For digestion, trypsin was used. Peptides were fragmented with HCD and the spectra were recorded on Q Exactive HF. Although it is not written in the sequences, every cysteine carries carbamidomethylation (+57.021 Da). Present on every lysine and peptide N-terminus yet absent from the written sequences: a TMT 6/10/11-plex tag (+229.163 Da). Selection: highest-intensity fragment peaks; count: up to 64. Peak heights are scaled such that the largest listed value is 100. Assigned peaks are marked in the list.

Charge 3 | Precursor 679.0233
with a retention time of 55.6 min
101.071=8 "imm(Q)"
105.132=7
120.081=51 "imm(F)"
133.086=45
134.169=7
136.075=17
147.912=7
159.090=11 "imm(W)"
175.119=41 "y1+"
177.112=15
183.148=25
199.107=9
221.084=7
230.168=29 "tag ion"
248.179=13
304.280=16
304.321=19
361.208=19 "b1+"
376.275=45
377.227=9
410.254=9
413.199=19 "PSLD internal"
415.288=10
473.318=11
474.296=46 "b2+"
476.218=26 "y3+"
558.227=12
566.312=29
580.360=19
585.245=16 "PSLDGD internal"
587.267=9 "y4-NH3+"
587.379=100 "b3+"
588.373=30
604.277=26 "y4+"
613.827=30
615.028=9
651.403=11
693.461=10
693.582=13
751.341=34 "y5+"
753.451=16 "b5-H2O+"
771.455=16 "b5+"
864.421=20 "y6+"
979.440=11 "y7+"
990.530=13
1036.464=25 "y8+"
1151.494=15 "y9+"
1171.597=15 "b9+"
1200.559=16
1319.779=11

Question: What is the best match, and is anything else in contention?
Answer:
  MIIPSLDGDLFQWDR (very strong)

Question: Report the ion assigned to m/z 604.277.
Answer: The peak at m/z 604.277 is assigned to y4+, which represents the last 4 residues (QWDR), charge 1+.

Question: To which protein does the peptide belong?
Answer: Eukaryotic translation initiation factor 2-alpha kinase 3 (Eif2ak3, Q9Z1Z1), residues 147 to 161.

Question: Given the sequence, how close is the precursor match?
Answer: Theoretical m/z 679.0222; mass error +1.6 ppm.